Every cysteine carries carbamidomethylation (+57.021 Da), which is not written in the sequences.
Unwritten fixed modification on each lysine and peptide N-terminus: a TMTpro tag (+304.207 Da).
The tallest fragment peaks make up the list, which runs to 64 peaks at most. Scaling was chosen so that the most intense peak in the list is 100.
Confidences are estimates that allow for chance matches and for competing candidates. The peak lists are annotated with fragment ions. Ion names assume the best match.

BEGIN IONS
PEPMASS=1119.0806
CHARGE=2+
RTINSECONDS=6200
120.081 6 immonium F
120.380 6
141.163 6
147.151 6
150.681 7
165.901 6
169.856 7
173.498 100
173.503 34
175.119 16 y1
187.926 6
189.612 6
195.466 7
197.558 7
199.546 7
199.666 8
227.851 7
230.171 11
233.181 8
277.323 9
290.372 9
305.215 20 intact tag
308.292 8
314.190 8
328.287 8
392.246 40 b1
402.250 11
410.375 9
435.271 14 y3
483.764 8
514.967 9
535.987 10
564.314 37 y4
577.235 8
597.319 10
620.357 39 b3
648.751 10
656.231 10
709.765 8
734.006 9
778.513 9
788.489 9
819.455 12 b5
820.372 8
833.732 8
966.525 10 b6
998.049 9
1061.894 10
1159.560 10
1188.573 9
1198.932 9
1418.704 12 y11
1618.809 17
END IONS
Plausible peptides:
* SIDQAFLQFFGDEFLR (fairly confident, 90%)
Formula: C99[13C]7H154N22[15N]2O29
Monoisotopic mass: 2236.1489 Da
Error: -1.0 ppm
Matched intensity: 30%
Backbone bonds with an ion: 7 of 15
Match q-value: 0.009
Neutral mass: 2236.147 Da
Residues the ladder does not order: I2-D3, Q4-A5, L7-D12, F14-L15

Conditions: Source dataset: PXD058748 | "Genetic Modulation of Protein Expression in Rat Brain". The sample under study is from Rattus norvegicus. Recorded for this sample: material: whole brain. The enzyme used for digestion was trypsin. Peptides were fragmented with HCD and the spectra were recorded on Orbitrap Fusion.